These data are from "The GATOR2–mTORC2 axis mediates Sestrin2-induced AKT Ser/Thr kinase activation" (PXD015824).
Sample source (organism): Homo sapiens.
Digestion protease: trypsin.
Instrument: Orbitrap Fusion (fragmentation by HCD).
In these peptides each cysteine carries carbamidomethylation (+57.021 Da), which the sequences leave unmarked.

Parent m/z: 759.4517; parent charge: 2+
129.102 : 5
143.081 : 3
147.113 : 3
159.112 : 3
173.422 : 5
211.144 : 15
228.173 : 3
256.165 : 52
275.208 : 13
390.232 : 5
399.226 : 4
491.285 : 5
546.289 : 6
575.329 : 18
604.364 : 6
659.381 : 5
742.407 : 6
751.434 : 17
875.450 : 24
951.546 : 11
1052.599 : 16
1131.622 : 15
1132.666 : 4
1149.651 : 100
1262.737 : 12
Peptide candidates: {"AAILPTSIFLTN[Deamidated]KK": "secure"}
Monoisotopic mass: 1516.8865 Da
Matched intensity: 82%
From protein: Protein arginine N-methyltransferase 5 (PRMT5, O14744)
Residues whose order the peaks leave open: S7-I8
Annotation: y1-H2O 129.102, b2 143.081, y1 147.113, int(LP) 211.144, a3 228.173, b3 256.165, y2 275.208, y3 390.232, int(LPTS) 399.226, y4 491.285, int(PTSIF) 546.289, y10 2+ 575.329, y5 604.364, y6 751.434, y8 951.546, y9 1052.599, y10 1149.651, y11 1262.737